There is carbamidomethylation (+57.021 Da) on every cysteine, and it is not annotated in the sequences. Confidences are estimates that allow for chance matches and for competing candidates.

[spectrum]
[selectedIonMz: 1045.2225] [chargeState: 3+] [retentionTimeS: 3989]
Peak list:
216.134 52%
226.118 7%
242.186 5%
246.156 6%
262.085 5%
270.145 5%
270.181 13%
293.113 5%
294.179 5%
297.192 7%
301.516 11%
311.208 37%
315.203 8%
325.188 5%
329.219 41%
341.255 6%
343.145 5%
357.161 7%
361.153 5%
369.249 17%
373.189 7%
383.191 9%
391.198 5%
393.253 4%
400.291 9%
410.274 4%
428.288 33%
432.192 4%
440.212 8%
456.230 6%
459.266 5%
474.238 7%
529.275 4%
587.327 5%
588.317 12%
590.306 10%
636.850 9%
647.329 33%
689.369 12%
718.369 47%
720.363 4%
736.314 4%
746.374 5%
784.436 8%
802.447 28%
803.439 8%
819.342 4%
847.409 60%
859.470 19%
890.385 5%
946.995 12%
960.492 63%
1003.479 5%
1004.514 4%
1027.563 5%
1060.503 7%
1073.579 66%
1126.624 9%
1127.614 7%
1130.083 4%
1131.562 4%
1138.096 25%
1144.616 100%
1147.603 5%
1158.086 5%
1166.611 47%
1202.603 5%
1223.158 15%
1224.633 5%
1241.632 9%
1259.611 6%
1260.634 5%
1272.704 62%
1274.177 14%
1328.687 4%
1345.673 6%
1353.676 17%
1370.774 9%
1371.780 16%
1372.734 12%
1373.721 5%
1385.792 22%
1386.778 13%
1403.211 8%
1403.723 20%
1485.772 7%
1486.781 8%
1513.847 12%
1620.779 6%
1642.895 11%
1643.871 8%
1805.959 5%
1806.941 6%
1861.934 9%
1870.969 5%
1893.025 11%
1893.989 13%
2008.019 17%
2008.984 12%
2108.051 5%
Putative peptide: SKIVCTLGPAVDSYEQLKALIEAGMNVAR
Estimated confidence: 0.99
Alternative assignments: n/a
Elemental formula: C136H229N37O43S2 | Theoretical neutral mass: 3132.6311 Da | Explained intensity: 76% | From protein: Pyruvate kinase (pyk, A0ABY6IF33) | Species: Streptomyces peucetius | Precursor neutral mass: 3132.646 Da | Residues the ladder does not order: S1-K2, P9-A10, N26-V27, A28-R29
Ion assignments: b2 = 216.134, internal-GPA = 226.118, internal-KI = 242.186, y2 = 246.156, internal-CT = 262.085, internal-YE = 293.113, b3-18 = 311.208, internal-GPAV = 325.188, b3 = 329.219, internal-KIV = 341.255, internal-VCT-18 = 343.145, internal-VCT = 361.153, internal-IVC = 373.189, internal-PAVD = 383.191, a4 = 400.291, b4-18 = 410.274, b4 = 428.288, internal-CTLG = 432.192, y4 = 459.266, internal-IVCT = 474.238, b5 = 588.317, y5 = 590.306, y12^2 = 636.850, y6 = 647.329, b6 = 689.369, y7 = 718.369, b14^2 = 746.374, b7-18 = 784.436, b7 = 802.447, y8 = 847.409, b8 = 859.470, y17^2 = 946.995, y9 = 960.492, y18^2 = 1004.514, b10 = 1027.563, y10 = 1073.579, b11 = 1126.624, y21^2 = 1138.096, y11 = 1144.616, y22-17^2 = 1158.086, y22^2 = 1166.611, y23^2 = 1223.158, b12-17 = 1224.633, y12 = 1272.704, b13 = 1328.687, y25^2 = 1353.676, y13 = 1385.792, y26^2 = 1403.211, y26^2 M+1 = 1403.723, y14 = 1513.847, b15 = 1620.779, y15 = 1642.895, y16 = 1805.959, b17 = 1861.934, y18 = 2008.019

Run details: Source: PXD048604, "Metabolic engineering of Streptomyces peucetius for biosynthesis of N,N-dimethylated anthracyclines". Organism(s): Streptomyces peucetius subsp. caesius. For digestion, trypsin was used. Spectra were recorded on Q Exactive HF using HCD fragmentation.